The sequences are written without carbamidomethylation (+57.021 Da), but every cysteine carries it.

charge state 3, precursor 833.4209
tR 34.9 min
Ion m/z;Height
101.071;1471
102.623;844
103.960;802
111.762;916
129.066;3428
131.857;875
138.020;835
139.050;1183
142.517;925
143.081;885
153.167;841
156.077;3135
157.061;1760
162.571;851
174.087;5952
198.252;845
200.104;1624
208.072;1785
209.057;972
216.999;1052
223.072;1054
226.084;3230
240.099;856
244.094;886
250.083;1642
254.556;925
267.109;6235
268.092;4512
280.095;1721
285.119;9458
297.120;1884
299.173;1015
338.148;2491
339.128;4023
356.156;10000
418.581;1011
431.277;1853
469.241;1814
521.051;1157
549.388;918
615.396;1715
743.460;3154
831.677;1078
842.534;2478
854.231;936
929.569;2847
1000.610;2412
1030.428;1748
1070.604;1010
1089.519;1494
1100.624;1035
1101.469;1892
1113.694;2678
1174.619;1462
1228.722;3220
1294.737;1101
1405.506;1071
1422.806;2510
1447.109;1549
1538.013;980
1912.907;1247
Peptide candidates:
1) [Acetyl]-NQALNTDNYGHDLASVQALQRK (0.99)
PTMs: acetylation on the N-terminus
Precursor error: +4.0 ppm
Matched intensity: 58%
Cleavages seen: 13 of 21
Species: Homo sapiens
Measured neutral mass: 2497.241 Da
Order not shown by the fragments: N5-Y9, G10-H11, A18-L19, Q20-K22
Ion assignments:
- immonium Q, 101.07
- a1, 129.07
- b1, 157.06
- int(QA), 200.10
- b2-H2O, 267.11
- b2-NH3, 268.09
- b2, 285.12
- int(ALN), 299.17
- b3-H2O, 338.15
- b3-NH3, 339.13
- b3, 356.16
- y3, 431.28
- b4, 469.24
- y5, 615.40
- y6, 743.46
- y7, 842.53
- y8, 929.57
- y9, 1000.61
- b20-H2O 2+, 1089.52
- y10, 1113.69
- y11, 1228.72
- y13, 1422.81

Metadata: The biological material was derived from Homo sapiens. Digestion was done with trypsin. Dissociation method: HCD.